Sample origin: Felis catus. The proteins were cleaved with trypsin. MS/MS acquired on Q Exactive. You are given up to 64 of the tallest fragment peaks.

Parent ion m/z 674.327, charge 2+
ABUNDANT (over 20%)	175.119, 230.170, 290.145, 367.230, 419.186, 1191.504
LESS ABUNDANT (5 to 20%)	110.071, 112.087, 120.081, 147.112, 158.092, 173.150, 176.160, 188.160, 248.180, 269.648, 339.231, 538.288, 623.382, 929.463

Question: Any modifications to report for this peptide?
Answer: Yes, it bears a TMT 6/10/11-plex tag on the N-terminus.

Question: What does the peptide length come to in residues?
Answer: Peptide length = 9 residues.

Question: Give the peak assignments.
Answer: 175.119 = y1, 290.145 = y2, 419.186 = y3, 367.230 = b1, 538.288 = b3, 929.463 = b6, 158.092 = y1-NH3, 339.231 = a1, 110.071 = H immonium, 112.087 = R-NH3 immonium, 230.170 = cleaved tag

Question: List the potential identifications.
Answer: (+229.16)-HGNIYDEDR
Conf.: confident, 99%

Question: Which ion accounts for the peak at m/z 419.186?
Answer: The peak at m/z 419.186 is assigned to y3, which represents the last 3 residues (EDR), charge 1+.

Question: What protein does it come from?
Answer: Sushi domain-containing protein (LOC101085428, A0ABI7WAM4), residues 97 to 105.